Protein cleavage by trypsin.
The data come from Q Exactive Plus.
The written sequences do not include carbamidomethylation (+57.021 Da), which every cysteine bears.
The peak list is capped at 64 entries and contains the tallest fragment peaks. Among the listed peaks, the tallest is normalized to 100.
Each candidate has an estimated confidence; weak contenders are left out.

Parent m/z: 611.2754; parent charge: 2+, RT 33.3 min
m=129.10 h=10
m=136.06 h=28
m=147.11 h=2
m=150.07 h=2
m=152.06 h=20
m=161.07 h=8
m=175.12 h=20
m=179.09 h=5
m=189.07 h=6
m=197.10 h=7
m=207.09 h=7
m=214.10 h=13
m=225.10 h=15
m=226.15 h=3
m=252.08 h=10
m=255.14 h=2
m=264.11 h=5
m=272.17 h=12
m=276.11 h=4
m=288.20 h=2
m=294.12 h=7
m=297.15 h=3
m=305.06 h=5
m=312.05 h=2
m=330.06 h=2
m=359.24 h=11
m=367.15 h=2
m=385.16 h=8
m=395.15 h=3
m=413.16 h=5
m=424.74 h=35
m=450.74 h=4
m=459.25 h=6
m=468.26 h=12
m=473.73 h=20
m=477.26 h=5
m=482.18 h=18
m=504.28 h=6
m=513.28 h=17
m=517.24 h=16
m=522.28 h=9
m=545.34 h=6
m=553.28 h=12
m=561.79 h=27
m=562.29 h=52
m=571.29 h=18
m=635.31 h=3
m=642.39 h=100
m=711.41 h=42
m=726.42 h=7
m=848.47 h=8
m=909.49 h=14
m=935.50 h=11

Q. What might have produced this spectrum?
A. GMSHS[Phospho]PSVALR - firm

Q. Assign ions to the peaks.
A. 175.12 is y1; 288.20 is y2; 359.24 is y3; 545.34 is y5; 642.39 is y6; 473.73 is y8++; 517.24 is y9++; 189.07 is b2; 413.16 is b4; 711.41 is y7-H3PO4; 848.47 is y8-H3PO4; 424.74 is y8-H3PO4++; 935.50 is y9-H3PO4; 468.26 is y9-H3PO4++; 395.15 is b4-H2O; 482.18 is b5-H3PO4; 161.07 is a2; 385.16 is a4; 562.29 is prec-H3PO4++; 197.10 is internal SH-CO; 207.09 is internal SH-H2O; 225.10 is internal SH; 305.06 is internal HS[Phospho]